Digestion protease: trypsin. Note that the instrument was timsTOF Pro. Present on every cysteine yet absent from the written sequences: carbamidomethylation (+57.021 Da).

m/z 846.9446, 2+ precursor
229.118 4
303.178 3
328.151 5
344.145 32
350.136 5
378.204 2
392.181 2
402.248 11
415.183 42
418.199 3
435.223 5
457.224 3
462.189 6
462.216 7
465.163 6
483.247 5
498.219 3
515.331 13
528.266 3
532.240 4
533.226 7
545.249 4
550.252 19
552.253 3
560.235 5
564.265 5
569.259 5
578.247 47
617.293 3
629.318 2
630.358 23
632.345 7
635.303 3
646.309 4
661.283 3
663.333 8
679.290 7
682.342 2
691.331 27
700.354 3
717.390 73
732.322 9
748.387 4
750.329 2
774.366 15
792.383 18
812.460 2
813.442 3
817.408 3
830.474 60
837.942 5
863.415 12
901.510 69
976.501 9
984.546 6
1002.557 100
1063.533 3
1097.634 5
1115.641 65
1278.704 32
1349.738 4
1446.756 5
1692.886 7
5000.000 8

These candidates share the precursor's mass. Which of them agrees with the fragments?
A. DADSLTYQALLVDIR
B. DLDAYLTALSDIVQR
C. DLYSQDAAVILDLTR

B, that is, DLDAYLTALSDIVQR.

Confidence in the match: 0.99
Peak annotations: 1002.557 is y9 | 717.390 is y6 | 901.510 is y8 | 1115.641 is y10 | 830.474 is y7 | 578.247 is b5 | 415.183 is b4 | 1278.704 is y11 | 344.145 is b3 | 691.331 is b6 | 630.358 is y5 | 550.252 is a5 | 792.383 is b7 | 774.366 is b7-H2O | 515.331 is y4 | 863.415 is b8 | 402.248 is y3 | 976.501 is b9 | 663.333 is a6 | 1692.886 is prec | 984.546 is y9-H2O | 837.942 is prec-H2O++ | 350.136 is int(DAY) | 560.235 is b5-H2O | 1097.634 is y10-H2O | 1446.756 is y13-H2O | 229.118 is b2 | 1349.738 is y12 | 303.178 is y2 | 1063.533 is b10 | 813.442 is y7-NH3 | 378.204 is int(YLT) | 812.460 is y7-H2O